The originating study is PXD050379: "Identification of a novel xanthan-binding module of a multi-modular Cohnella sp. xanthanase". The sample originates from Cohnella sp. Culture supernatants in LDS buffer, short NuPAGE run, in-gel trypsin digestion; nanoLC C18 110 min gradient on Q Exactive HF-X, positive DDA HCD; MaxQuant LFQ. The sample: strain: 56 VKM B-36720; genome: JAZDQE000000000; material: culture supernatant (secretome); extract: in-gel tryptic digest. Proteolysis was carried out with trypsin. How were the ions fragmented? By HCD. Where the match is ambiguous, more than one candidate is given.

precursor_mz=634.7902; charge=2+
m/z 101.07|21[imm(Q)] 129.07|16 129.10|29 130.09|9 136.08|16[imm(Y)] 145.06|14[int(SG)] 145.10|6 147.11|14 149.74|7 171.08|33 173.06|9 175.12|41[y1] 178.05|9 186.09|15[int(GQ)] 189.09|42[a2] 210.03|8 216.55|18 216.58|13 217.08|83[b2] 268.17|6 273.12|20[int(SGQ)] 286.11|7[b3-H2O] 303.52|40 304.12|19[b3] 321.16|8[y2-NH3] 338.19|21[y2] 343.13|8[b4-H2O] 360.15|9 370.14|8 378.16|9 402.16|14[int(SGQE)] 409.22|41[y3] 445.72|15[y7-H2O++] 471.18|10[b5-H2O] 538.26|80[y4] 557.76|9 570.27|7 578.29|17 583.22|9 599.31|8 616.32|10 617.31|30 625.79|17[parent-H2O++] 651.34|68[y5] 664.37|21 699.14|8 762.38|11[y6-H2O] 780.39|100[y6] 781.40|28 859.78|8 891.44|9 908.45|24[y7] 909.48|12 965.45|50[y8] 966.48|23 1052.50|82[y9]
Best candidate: TDSGQEIEAYR [99%]
Explained intensity: 65%; Backbone bonds with an ion: 9 of 10; From protein: Cupredoxin domain-containing protein (KB449_21580, A0ABT6TL42); Cleavage: one end was not made by the enzyme